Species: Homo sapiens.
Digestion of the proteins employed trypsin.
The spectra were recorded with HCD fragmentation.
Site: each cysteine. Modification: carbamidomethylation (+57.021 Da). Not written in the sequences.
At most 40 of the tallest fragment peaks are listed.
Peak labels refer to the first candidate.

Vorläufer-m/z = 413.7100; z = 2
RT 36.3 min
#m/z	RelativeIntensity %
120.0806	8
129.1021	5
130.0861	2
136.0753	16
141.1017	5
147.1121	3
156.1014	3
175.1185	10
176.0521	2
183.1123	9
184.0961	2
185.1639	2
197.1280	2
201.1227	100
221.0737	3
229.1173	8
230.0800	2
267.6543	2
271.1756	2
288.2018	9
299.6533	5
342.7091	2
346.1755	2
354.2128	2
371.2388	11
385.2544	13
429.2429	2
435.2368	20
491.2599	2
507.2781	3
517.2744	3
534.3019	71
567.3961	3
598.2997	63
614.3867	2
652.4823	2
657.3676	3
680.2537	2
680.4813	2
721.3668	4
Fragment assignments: 136.0753: imm(Y) | 175.1185: y1 | 201.1227: a2 | 229.1173: b2 | 267.6543: y4-CH4SO++ | 271.1756: y2-NH3 | 288.2018: y2 | 299.6533: y4++ | 371.2388: y3-CH4SO | 435.2368: y3 | 534.3019: y4-CH4SO | 598.2997: y4
Best candidate: DLYM(ox)LR
Estimated confidence: 95%
Chemical formula: C36H59N9O11S | Calculated monoisotopic mass: 825.4055 Da | Intensity explained: 77% | Cleavages seen: 4 of 5 | Source protein: Dihydropyrimidinase-related protein 5 (DPYSL5, Q9BPU6) | Species: Homo sapiens | Neutral mass: 825.405 Da | Residues the ladder does not order: D1-L2